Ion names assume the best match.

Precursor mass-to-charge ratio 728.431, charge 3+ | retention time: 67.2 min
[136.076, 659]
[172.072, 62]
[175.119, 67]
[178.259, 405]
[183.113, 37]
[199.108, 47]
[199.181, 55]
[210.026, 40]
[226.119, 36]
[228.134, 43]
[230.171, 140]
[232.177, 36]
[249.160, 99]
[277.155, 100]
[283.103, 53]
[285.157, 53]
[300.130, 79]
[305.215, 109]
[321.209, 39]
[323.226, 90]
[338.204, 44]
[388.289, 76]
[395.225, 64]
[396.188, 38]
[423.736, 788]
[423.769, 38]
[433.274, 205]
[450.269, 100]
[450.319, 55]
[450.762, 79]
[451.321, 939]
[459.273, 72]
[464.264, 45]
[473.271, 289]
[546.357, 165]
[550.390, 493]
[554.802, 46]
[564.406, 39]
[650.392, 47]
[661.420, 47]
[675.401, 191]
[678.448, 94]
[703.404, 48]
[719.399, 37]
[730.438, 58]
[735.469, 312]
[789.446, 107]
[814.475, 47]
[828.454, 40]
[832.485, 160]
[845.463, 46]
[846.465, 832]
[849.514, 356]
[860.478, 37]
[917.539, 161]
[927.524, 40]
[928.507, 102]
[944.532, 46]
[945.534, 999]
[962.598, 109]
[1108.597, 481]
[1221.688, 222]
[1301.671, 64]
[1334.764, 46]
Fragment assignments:
b6: 945.53
y1: 451.32
b5: 846.47
immonium Y: 136.08
y2: 550.39
b7: 1108.60
y5: 849.51
y4: 735.47
b8: 1221.69
b1: 433.27
b3: 675.40
b2: 546.36
a6: 917.54
y5-17: 832.49
whole tag: 305.22
y6: 962.60
b4: 789.45
b6-17: 928.51
int(YL): 277.16
int(YL-28): 249.16
y3: 678.45
int(NGQ): 300.13
int(NG): 172.07
int(ING): 285.16
y3-17: 661.42
b9: 1334.76
int(IN): 228.13
b5-18: 828.45
b6-18: 927.52
Proposed peptides:
#1 [TMTpro]-QIENGVYLINGQVK[TMTpro], probability 0.99
Molecular formula: C86[13C]14H165N21[15N]4O28 | Calculated monoisotopic mass: 2182.2607 Da | Share of listed intensity explained: 69% | Cleavages seen: 13 of 13 | Organism: Mus musculus | Observed mass: 2182.271 Da

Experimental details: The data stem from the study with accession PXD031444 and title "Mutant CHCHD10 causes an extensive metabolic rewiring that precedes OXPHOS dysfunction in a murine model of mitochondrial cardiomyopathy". Biological source: Mus musculus. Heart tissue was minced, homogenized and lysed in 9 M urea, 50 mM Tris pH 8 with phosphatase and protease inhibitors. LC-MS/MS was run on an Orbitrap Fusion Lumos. Recorded for this sample: material: heart. The sample was digested using trypsin. Instrument: Orbitrap Fusion Lumos; fragmentation: HCD.